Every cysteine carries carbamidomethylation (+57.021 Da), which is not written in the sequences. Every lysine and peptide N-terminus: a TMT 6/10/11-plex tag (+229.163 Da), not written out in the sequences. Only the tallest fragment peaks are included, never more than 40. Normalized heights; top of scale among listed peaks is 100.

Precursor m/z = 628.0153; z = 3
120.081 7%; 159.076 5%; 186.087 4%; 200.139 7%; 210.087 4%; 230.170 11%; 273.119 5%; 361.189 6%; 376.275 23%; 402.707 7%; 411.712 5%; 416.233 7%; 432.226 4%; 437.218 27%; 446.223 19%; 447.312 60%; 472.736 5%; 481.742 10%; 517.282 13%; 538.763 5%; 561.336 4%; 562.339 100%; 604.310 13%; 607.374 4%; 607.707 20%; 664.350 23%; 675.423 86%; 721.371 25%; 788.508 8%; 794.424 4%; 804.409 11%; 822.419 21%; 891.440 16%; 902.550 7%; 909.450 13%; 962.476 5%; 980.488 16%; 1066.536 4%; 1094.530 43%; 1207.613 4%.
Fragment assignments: immonium F (120.081); internal GT (159.076); internal AN (186.087); whole tag (230.170); internal SAN (273.119); y1+ (376.275); b2+ (416.233); y2+ (447.312); b3+ (517.282); y3+ (562.339); b4+ (664.350); y4+ (675.423); b5+ (721.371); y5+ (788.508); a6+ (794.424); b6-H2O+ (804.409); b6+ (822.419); b7-H2O+ (891.440); y6+ (902.550); b7+ (909.450); b8-H2O+ (962.476); b8+ (980.488); a9+ (1066.536); b9+ (1094.530); b10+ (1207.613)
Best hit: ADTFGTSANIIDAK
Reliability: 99%
Chemical formula: C77[13C]8H138N18[15N]2O27; Calculated mass: 1881.0249 Da; Error: -0.5 ppm; Backbone bonds with an ion: 12 of 13; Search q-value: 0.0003; Protein: Uncharacterized protein (CTHT_0055110, G0SBX2); Protein positions: 298-311; Organism: Chaetomium thermophilum; Precursor neutral mass: 1881.024 Da; Order not shown by the fragments: A1-D2

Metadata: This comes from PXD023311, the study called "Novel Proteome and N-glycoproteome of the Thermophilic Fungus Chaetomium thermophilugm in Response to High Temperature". Species: Thermochaetoides thermophila. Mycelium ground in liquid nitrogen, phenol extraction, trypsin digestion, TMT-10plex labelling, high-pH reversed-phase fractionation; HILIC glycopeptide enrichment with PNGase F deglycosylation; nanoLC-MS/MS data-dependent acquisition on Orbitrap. Recorded for this sample: strain: CGMCC 3.17990; material: mycelium; medium: CCM medium; time: 3 days growth; temperature: 30, 50 and 55 °C mixed in one TMT set; fraction: 1. The digesting enzyme was trypsin. Spectra were recorded on Q Exactive Plus using HCD fragmentation.